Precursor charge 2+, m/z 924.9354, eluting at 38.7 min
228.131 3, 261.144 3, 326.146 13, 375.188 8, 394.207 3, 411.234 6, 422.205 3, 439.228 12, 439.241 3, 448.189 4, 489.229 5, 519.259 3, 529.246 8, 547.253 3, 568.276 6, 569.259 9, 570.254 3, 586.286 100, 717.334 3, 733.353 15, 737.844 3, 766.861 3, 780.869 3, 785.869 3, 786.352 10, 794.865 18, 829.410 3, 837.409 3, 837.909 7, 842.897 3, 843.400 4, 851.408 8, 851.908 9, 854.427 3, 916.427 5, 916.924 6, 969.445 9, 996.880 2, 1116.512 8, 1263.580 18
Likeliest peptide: MSQTVGHLDFFPNGGIE (0.99)
Mods: none
Molecular formula: C82H121N21O26S
Monoisotopic mass: 1847.8512 Da
Intensity explained: 87%
Bond coverage: 10 of 16
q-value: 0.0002
Species: Mus musculus
Measured neutral mass: 1847.856 Da
Residues the ladder does not order: M1-T4, G6-L8
Peak labels: 261.14 -> y2; 375.19 -> y4; 489.23 -> y5; 586.29 -> y6; 733.35 -> y7; 448.19 -> b4; 547.25 -> b5; 854.43 -> b8; 969.45 -> b9; 1116.51 -> b10; 1263.58 -> b11; 737.84 -> b13 2+; 794.87 -> b15 2+; 851.41 -> b16 2+; 568.28 -> y6-H2O; 569.26 -> y6-NH3; 529.25 -> b5-H2O; 785.87 -> b15-H2O 2+; 786.35 -> b15-NH3 2+; 842.90 -> b16-NH3 2+; 519.26 -> a5; 916.43 -> precursor-NH3 2+; 326.15 -> int(PNGG); 439.23 -> int(PNGGI); 843.40 -> b16-NH3 2+ 13C; 851.91 -> b16 2+ 13C; 916.92 -> precursor-NH3 2+ 13C

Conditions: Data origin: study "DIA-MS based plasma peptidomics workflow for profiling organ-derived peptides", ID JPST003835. Material from Mus musculus was analysed. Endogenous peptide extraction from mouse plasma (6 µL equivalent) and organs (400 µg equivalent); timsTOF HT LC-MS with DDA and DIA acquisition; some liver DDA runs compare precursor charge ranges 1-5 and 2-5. Conditions of this sample: material: pancreas; extract: endogenous peptide extract. No protease step here; the peptides were measured undigested. Recorded on timsTOF HT.